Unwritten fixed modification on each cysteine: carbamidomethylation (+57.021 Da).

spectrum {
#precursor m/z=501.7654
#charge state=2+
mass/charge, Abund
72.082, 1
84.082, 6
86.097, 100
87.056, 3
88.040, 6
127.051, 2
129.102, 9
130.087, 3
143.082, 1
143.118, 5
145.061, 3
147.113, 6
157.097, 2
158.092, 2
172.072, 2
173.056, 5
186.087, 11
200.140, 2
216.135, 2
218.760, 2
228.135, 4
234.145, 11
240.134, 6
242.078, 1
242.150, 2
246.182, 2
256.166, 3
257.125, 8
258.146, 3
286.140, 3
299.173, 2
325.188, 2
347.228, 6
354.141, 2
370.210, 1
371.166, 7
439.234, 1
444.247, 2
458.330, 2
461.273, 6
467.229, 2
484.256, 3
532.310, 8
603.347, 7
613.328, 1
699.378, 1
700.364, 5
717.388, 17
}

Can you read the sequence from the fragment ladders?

Precursor m/z 501.7654 at 2+ works out to 1001.516 Da neutral mass.

The y series is read from the C-terminus and starts from water plus a proton (19.018):
y1 147.113: +128.095 = K
y2 234.145: +87.032 = S
y3 347.228: +113.083 = L/I
y4 461.273: +114.045 = N
y5 532.310: +71.037 = A
y6 603.347: +71.037 = A
y7 717.388: +114.041 = N
Last y ion to whole peptide (MH+): 285.14 = possibly E + R, or V + W (order not shown)

b ladder (N-terminus first), start = proton (1.007):
b2 173.056: +172.049 = possibly D + G (order not shown)
b3 286.140: +113.084 = L/I

What the steps support is {172.049}LNAANLSK; they leave the rest open. Any L could be I.

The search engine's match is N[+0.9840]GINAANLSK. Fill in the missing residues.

N[+0.9840]G weighs 172.048, for the gap of 172.049.
Calculated mass 1001.514 Da; observed 1001.516 Da.

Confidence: near certain
Ion assignments: 147.113 [y1 +K] | 234.145 [y2 +S] | 347.228 [y3 +L] | 461.273 [y4 +N] | 532.310 [y5 +A] | 603.347 [y6 +A] | 717.388 [y7 +N] | 444.247 [y9++ +GI] | 173.056 [b2 +N[+0.9840]G] | 286.140 [b3 +I] | 129.102 [y1-H2O] | 130.087 [y1-NH3] | 216.135 [y2-H2O] | 699.378 [y7-H2O] | 700.364 [y7-NH3] | 88.040 [a1] | 145.061 [a2] | 258.146 [a3] | 143.082 [internal AA] | 158.092 [internal NA-CO] | 186.087 [internal NA] | 200.140 [internal IN-CO] | 228.135 [internal IN] | 257.125 [internal NAA] | 299.173 [internal INA] | 370.210 [internal INAA] | 371.166 [internal NAAN] | 84.082 [immonium K-NH3] | 86.097 [immonium L/I] | 87.056 [immonium N]